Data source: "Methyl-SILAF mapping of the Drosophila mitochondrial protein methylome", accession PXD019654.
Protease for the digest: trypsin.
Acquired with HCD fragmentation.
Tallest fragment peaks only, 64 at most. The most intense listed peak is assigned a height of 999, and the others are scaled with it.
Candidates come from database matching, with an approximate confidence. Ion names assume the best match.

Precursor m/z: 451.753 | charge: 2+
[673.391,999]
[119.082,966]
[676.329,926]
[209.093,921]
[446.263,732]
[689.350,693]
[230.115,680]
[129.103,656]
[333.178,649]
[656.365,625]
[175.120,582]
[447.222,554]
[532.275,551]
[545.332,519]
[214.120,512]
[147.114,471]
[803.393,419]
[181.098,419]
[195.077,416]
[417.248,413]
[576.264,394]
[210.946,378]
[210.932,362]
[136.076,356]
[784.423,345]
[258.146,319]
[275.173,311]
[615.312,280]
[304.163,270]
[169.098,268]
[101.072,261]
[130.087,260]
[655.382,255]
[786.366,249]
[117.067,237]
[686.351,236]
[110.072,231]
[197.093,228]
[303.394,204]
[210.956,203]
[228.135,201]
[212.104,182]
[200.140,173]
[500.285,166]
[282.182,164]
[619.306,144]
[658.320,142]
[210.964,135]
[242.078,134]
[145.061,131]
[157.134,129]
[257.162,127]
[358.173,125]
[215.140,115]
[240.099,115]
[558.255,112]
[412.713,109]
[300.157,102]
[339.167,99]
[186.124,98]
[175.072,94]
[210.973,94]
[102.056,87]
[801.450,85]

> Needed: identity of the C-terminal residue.
Lysine, symbol K.

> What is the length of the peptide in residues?
It has 8 residues.

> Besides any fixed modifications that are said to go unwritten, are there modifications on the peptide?
No, none to report.

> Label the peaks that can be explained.
147.114 -> y1 +K, 333.178 -> y3 +GE, 446.263 -> y4 +L, 545.332 -> y5 +V, 673.391 -> y6 +Q, 801.450 -> y7 +Q, 230.115 -> b2 +TQ, 358.173 -> b3 +Q, 129.103 -> y1-H2O, 130.087 -> y1-NH3, 258.146 -> y2-H2O, 655.382 -> y6-H2O, 656.365 -> y6-NH3, 784.423 -> y7-NH3, 212.104 -> b2-H2O, 300.157 -> internal LGE, 101.072 -> immonium Q, 102.056 -> immonium E

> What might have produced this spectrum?
TQQVLGEK
Reliability: secure, 99%
Probably mixed in: VNLEGDQK [z=2] - 214.120 -> b2, 275.173 -> y2, 447.222 -> y4, 576.264 -> y5, 689.350 -> y6, 803.393 -> y7